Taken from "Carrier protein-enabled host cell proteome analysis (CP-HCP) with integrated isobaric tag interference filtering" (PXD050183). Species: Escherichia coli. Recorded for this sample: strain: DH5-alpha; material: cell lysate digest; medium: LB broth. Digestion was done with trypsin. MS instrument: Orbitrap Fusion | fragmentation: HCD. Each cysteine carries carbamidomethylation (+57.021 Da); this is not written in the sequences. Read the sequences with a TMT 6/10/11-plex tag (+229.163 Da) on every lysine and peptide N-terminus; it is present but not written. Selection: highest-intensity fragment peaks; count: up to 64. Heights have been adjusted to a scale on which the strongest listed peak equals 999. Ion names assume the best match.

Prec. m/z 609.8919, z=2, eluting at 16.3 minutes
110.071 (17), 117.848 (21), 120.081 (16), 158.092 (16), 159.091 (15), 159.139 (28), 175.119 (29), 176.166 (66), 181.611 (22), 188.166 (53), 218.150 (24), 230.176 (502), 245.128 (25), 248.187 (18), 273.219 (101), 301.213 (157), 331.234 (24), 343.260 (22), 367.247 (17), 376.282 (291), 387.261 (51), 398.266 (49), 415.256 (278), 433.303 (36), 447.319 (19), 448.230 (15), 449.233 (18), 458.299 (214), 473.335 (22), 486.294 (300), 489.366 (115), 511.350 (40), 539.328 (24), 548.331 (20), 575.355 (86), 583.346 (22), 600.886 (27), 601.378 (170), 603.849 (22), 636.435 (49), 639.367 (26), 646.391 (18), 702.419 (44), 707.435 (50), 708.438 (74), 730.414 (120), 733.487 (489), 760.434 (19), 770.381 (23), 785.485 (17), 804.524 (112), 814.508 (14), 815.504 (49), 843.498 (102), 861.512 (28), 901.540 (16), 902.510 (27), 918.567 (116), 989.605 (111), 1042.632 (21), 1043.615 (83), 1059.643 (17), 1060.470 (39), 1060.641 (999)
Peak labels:
120.081,imm F
273.219,a1
301.213,b1
367.247,y4²⁺
376.282,y1
387.261,a2
415.256,b2
458.299,a3
486.294,b3
489.366,y2
583.346,b4
600.886,parent-H2O²⁺
601.378,parent-NH3²⁺
636.435,y3
702.419,a5
730.414,b5
733.487,y4
804.524,y5
815.504,a6
843.498,b6
901.540,y6-NH3
918.567,y6
Sequence: ANAPFIK
P(correct): 0.99
Mods: only the fixed ones
Theoretical neutral mass: 1217.7538 Da
Precursor mass error: +12.7 ppm
Explained intensity: 50%
Bond coverage: 6 of 6
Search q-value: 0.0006
Stretches of unproven order: none